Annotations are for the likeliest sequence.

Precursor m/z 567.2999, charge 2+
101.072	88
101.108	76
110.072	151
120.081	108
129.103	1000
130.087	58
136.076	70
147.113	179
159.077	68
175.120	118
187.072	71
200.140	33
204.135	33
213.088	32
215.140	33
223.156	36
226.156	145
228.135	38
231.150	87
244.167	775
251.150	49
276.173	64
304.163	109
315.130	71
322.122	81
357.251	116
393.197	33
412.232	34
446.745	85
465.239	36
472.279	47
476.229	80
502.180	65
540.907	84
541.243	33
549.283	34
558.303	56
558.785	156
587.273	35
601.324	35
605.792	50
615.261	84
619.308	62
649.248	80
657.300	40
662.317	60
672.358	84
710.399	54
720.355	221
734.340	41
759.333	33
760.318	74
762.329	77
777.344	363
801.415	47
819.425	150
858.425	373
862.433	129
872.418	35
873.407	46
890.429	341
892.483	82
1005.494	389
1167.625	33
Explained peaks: 147.11 is y1 +K; 244.17 is y2 +P; 357.25 is y3 +I; 472.28 is y4 +D; 601.32 is y5 +E; 672.36 is y6 +A; 858.43 is y8 +GE; 1005.49 is y9 +F; 276.17 is b2 +KF; 662.32 is b6; 777.34 is b7 +D; 890.43 is b8 +I; 129.10 is y1-H2O; 130.09 is y1-NH3; 226.16 is y2-H2O; 759.33 is b7-H2O; 760.32 is b7-NH3; 872.42 is b8-H2O; 873.41 is b8-NH3; 101.11 is a1; 862.43 is a8; 558.79 is prec-NH3++; 120.08 is imm. F
Candidate peptides:
1) KFGEAEDIPK, probability 99%
Mass error: +7.8 ppm
Explained intensity: 63%
Cleavages seen: 8 of 9
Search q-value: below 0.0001
Source protein: Ferredoxin (MMP1358, Q6LXJ2)
Species: Methanococcus maripaludis
Neutral mass: 1132.585 Da
Another precursor seems to contribute: DAQVTSLDER (2+, m/z 567.28): 175.12 is y1; 187.07 is b2; 304.16 is y2; 315.13 is b3; 619.31 is y5; 720.36 is y6; 819.43 is y7

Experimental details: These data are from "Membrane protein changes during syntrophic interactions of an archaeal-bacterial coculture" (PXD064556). The study covers Nitratidesulfovibrio vulgaris str. Hildenborough and Methanococcus maripaludis S2. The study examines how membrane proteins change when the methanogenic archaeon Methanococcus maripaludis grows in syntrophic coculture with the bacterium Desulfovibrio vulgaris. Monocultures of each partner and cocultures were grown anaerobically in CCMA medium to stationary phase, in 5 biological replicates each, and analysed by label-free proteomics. Experimental condition: material: whole cells; medium: CCMA medium, anaerobic, 37 °C; time: stationary phase. The protein sample was treated with trypsin for digestion. Instrument: Orbitrap Exploris 480; fragmentation: HCD.